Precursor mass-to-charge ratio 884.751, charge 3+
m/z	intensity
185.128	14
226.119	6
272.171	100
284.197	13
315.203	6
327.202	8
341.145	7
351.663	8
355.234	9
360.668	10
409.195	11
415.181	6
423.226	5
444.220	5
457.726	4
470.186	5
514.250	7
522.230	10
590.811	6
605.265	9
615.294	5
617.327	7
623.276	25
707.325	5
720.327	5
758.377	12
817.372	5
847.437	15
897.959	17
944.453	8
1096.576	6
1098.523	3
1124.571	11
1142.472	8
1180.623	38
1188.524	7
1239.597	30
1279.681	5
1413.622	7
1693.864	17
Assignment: RSYDTPPPPIDPQDEWSQVGDPR
Est. probability: 99%
Modifications: none | Molecular formula: C116H170N32O40 | Monoisotopic mass: 2651.2252 Da | Protein match: 2,3-bisphosphoglycerate-dependent phosphoglycerate mutase (gpmA, A0A9R0NQX3) | Position in protein: 118-140 | Organism: Amycolatopsis mediterranei | Order not fixed by the main ion series: R1-D4, P9-I10, P12-Q13, D14-E15, S17-V19, G20-D21, P22-R23
Explained peaks: 226.119 internal PQ, 272.171 y2, 341.145 internal DPQ, 351.663 b6-H2O++, 360.668 b6++, 409.195 b7++, 423.226 internal PPID, 444.220 y4, 457.726 b8++, 470.186 internal PQDE, 522.230 b4, 605.265 b5-H2O, 617.327 internal PPPPID, 623.276 b5, 707.325 y12++, 720.327 b6, 758.377 y7, 817.372 b7, 944.453 y8, 1096.576 a10, 1124.571 b10, 1188.524 y10, 1239.597 b11, 1413.622 y12

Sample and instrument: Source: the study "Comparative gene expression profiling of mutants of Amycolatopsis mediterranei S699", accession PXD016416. Derived from Amycolatopsis mediterranei S699. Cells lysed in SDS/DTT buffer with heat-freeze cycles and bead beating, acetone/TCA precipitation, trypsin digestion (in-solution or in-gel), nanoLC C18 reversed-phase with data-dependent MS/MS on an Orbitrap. The digest was prepared with trypsin. Spectrometer: Q Exactive.